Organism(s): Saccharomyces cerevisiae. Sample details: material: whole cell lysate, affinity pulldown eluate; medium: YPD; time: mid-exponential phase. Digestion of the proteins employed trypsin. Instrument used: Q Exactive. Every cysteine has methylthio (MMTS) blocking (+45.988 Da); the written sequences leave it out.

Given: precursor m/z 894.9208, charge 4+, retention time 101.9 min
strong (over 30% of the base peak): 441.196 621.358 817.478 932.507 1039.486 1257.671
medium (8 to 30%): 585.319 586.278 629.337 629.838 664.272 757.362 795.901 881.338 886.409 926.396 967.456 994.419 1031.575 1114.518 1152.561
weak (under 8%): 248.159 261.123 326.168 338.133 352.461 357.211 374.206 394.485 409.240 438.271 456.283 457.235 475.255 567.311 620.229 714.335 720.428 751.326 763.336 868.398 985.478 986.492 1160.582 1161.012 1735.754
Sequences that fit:
  EVKVEGEDVEM(+15.99)TDEGAKAEQEPEVDPVPYITK - highly likely
Elemental formula: C153H242N36O60S; Explained intensity: 67%; Bonds covered: 13 of 31; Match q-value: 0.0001; Organism: Saccharomyces cerevisiae; Order not fixed by the main ion series: E1-K3, G6-D8, M11-E21, P22-E23, P28-I30, T31-K32
Marked peaks: 248.159 = y2; 261.123 = internal-PY; 326.168 = internal-PEV; 357.211 = b3; 374.206 = internal-PYI; 409.240 = y7++; 438.271 = b4-H2O; 441.196 = internal-PEVD; 456.283 = b4; 475.255 = internal-PYIT; 567.311 = b5-H2O; 585.319 = b5; 621.358 = y5; 629.337 = y11++; 629.838 = y11++ M+1; 720.428 = y6; 817.478 = y7; 868.398 = b8-H2O; 886.409 = b8; 932.507 = y8; 985.478 = b9; 1031.575 = y9; 1114.518 = b10; 1257.671 = y11